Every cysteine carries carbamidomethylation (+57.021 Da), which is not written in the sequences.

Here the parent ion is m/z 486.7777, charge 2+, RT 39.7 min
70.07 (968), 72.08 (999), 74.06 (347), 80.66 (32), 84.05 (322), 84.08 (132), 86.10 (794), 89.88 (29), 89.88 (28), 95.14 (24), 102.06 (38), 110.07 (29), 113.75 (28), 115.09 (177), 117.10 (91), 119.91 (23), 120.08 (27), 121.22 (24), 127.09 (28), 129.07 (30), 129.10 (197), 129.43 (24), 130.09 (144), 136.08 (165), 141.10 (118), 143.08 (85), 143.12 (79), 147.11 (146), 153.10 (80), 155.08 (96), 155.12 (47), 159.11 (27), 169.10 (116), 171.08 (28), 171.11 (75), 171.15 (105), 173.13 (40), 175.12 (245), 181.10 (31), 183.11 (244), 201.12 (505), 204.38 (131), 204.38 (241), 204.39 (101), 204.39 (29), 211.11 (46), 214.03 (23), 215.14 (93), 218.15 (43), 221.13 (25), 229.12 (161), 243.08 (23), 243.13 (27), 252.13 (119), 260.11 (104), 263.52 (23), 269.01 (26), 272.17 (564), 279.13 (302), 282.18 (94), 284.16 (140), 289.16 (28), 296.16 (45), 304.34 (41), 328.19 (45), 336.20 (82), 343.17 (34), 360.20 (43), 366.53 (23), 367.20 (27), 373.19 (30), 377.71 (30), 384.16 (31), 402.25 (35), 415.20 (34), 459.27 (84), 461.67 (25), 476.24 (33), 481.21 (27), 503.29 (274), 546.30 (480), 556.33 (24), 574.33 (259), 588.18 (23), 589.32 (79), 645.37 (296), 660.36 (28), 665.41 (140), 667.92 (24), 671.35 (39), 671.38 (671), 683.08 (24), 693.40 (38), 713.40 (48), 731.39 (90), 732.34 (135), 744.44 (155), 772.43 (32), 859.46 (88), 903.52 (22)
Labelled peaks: y1 +R (175.12); y2 +N (289.16); y3 +L (402.25); y4 +T (503.29); y5 +A (574.33); y6 +P (671.38); y6^2 (336.20); y7 +T (772.43); y8 +S (859.46); b2 +LS (201.12); y5-H2O (556.33); y7-H2O^2 (377.71); b2-H2O (183.11); b3-H2O (284.16); a2 (173.13); immonium P (70.07); immonium T (74.06); immonium L/I (86.10)
Best match: LSTPATLNR, firm, 99%
Mods: none; Chemical formula: C41H73N13O14; Theoretical neutral mass: 971.5400 Da; Error: +0.9 ppm; Explained intensity: 38%; Cleavages seen: 8 of 8

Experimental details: The protease used was trypsin. Which instrument? Q Exactive.